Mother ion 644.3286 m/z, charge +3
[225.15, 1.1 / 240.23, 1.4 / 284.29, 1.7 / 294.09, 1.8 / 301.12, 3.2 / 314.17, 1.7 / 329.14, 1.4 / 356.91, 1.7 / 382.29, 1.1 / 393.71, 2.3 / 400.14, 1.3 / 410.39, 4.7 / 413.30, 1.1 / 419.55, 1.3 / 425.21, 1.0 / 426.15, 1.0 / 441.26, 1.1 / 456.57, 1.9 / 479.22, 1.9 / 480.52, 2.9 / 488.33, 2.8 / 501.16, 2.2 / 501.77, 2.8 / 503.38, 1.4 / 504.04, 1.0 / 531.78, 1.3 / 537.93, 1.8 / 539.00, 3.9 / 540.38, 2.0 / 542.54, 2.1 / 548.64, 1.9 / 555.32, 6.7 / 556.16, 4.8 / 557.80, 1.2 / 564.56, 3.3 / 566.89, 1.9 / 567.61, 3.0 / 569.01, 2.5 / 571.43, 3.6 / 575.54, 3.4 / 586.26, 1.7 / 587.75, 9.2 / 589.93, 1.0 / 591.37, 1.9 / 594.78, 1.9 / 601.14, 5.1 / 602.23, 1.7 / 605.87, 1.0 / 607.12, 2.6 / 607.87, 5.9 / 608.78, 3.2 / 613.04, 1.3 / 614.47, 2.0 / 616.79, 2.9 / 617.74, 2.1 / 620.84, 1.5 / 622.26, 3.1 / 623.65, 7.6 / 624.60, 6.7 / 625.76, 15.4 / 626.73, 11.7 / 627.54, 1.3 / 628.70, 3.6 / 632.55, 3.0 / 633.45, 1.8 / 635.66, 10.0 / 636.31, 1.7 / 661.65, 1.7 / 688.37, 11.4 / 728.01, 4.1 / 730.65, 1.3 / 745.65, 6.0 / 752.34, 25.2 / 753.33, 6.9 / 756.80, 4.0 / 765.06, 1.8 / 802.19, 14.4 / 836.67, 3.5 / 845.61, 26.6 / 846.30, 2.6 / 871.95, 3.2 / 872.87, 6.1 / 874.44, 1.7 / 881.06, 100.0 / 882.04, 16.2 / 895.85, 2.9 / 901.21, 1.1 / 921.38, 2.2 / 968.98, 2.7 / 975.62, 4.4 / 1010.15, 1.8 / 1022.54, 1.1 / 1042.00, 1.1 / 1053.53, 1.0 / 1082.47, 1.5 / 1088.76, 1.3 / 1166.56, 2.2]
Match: AVASVQEDRPTDTTAELK [99%]
Molecular formula: C80H135N23O32; Theoretical neutral mass: 1929.9643 Da; Explained intensity: 44%; Bond coverage: 7 of 17; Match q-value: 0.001; Taxon: Ceratopteris richardii; Residues whose order the peaks leave open: A1-V2, E7-R9, P10-D12, T13-K18
Peak annotations:
| m/z | ion |
|---|---|
| 488.33 | y_9(2+) |
| 587.75 | y_16(3+) |
| 635.66 | b_12(2+) |
| 688.37 | y_12(2+) |
| 752.34 | y_13(2+) |
| 802.19 | y_14(2+) |
| 845.61 | y_15(2+) |
| 881.06 | y_16(2+) |
| 975.62 | y_9 |

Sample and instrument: The specimen is from Ceratopteris richardii. Experimental condition: run type: fraction series; material: frond extract; extract: native extract, size exclusion chromatography. Digestion enzyme: trypsin. MS instrument: Orbitrap Fusion. Fragments were measured at unit resolution, so match them within 0.5 m/z.